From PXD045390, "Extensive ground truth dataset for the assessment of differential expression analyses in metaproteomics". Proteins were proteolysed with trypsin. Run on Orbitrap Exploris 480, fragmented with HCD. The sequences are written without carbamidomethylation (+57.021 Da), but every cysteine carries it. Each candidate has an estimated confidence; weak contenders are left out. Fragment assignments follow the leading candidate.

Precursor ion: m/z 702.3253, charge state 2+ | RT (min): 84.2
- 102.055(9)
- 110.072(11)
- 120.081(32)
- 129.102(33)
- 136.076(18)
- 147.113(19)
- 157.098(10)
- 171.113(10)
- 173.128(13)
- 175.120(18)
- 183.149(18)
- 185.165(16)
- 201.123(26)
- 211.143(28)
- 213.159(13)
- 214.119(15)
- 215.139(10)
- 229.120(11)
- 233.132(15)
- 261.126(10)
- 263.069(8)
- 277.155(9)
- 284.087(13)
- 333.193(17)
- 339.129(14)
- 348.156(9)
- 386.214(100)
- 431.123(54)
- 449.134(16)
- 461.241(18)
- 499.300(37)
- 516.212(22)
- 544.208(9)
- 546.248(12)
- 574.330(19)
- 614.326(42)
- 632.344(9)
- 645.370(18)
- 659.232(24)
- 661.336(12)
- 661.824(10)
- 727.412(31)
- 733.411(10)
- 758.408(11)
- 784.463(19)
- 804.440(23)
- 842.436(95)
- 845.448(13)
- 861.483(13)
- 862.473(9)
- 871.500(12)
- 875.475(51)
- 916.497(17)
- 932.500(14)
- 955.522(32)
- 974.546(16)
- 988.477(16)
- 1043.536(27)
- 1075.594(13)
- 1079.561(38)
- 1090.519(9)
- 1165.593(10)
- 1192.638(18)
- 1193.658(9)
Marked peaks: [(102.055, "a1+"), (175.120, "y1+"), (284.087, "b3-H2O+"), (386.214, "y3+"), (431.123, "b4-H2O+"), (449.134, "b4+"), (499.300, "y4+"), (544.208, "b5-H2O+"), (614.326, "y5+"), (659.232, "b6-H2O+"), (727.412, "y6+"), (842.436, "y7+"), (955.522, "y8+")]
Possible sequences:
- EGDM[+15.9949]IDIDIPNR | high, 99%
Mods: oxidation on M4
Chemical formula: C57H94N16O23S
Bonds covered: 7 of 11
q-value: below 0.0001
Order not fixed by the main ion series: E1-M4, P10-N11